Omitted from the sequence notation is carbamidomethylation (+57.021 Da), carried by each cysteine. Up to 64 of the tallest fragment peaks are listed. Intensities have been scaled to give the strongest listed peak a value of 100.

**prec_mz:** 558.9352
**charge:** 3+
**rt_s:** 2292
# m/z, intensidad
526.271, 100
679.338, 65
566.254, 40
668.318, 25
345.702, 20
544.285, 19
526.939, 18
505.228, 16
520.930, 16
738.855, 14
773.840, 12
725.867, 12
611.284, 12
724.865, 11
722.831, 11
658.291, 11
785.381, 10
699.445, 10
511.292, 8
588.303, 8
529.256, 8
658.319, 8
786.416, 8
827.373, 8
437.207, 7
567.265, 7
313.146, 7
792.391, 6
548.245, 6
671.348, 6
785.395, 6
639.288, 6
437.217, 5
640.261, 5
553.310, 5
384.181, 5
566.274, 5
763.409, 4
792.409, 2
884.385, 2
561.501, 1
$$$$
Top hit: KLCAS(ph)DKILEFDR (0.99)
PTMs: phosphorylation on S5
Mass error: -0.6 ppm
Explained intensity: 56%
Backbone bonds with an ion: 6 of 12
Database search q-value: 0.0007
Observed mass: 1673.784 Da
Fragment annotation: y3 437.217, int LEFD 505.228, prec-H3PO4+++ 526.271, y4-H2O 548.245, y4 566.254, y10-H3PO4++ 588.303, b10-NH3++ 611.284, b5 640.261, y11-H3PO4++ 668.318, y5 679.338, y12-H3PO4++ 724.865, y12++ 773.840, b7-H3PO4 785.395, y6 792.409

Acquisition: The sample analysed here came from Homo sapiens. Enzymatic digestion was performed using trypsin. Spectra were acquired on autoflex.